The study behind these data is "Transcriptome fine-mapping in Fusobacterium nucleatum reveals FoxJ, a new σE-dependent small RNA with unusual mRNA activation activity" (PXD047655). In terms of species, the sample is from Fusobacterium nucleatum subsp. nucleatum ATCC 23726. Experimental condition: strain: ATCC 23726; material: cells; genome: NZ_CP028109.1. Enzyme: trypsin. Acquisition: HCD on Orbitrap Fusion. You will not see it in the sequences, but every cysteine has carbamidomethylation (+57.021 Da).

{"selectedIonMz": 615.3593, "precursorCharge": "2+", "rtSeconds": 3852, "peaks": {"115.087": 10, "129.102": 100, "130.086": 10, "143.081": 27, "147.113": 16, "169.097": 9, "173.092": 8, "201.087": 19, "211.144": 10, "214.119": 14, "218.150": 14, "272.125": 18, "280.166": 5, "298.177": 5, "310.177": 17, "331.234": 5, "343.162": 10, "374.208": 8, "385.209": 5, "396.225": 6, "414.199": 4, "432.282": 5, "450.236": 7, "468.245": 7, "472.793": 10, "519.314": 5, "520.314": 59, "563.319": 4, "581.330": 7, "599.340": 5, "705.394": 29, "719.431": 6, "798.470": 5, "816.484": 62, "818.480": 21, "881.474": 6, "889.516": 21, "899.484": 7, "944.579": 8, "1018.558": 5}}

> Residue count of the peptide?
12 residues.

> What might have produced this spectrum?
DGIKPSLSTLAK
ID confidence: 0.99

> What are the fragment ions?
129.102: y1-H2O
816.484: y8
147.113: y1
218.150: y2
472.793: y9^2
130.086: y1-NH3
944.579: y9
899.484: b9
881.474: b9-H2O
719.431: y7
396.225: b4-H2O
519.314: y5
798.470: y8-H2O
385.209: int(PSLS)
331.234: y3
599.340: int(PSLSTL)
432.282: y4
280.166: int(PSL-H2O)
298.177: int(PSL)
Likely also present: AAAEALGQPLYK/2 at m/z 616.34, with b2 143.081, b3 214.119, y2 310.177, b4 343.162, b5 414.199, y4 520.314, y6 705.394, y7 818.480, y8 889.516, y9 1018.558